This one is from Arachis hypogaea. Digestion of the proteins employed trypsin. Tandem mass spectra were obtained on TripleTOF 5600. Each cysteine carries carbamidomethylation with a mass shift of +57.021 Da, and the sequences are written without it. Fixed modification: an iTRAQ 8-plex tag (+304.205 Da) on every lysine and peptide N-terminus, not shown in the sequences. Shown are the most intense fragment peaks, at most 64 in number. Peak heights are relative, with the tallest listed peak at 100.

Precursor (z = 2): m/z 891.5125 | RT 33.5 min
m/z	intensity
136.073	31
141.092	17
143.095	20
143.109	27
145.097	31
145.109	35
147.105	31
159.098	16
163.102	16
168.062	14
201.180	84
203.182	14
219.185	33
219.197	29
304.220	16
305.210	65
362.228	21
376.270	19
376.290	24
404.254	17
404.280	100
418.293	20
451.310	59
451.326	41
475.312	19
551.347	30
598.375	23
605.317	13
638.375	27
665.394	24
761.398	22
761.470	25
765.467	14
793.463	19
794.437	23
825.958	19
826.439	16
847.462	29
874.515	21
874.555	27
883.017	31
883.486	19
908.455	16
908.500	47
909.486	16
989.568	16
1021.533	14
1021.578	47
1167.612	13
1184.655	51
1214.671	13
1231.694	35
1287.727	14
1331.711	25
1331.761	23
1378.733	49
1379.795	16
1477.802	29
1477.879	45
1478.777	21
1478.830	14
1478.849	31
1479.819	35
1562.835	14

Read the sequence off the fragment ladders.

Precursor at m/z 891.5125 and 2+, hence neutral mass 1781.010 Da.

From a start of water plus a proton (19.018), the y ions read from the C-terminal end:
y1 451.310: +432.292 = K(+304.21)
y2 598.375: +147.065 = F
y 989.568: +391.193 = unidentified residues
y 1378.733: +389.165 = unidentified residues
Last y ion to whole peptide (MH+): 403.28 = V with the terminal +304.21

b ions in order from the N-terminus, measured from a proton (1.007):
b1 404.280: +403.273 = V with the terminal +304.21
b2 551.347: +147.067 = F
b3 665.394: +114.047 = N
b4 793.463: +128.069 = Q
b6 1021.578: +228.115 = a gap, perhaps D + L/I, or E + V
b8 1331.711: +310.133 = a gap, perhaps F + Y
Subtracting water and the last b ion from MH+: 432.30 = K(+304.21)

Given the precursor mass, the b ion at 1021.578 and the y ion at 598.375 break bonds that are 163.07 apart: Y

Sequence with mass gaps: VFNQ(228.115 Da)YFK.

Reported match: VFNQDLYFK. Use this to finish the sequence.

DL accounts for the 228.115 gap (calc. 228.111).
The peptide's calculated mass is 1780.997 Da.

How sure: very high
Peak identities: 404.28: b1, 451.31: y1, 1378.73: y8, 1021.58: b6, 136.07: imm(Y), 551.35: b2, 1331.71: b8, 665.39: b3, 376.29: a1, 598.38: y2, 793.46: b4, 989.57: y5, 1167.61: b7-NH3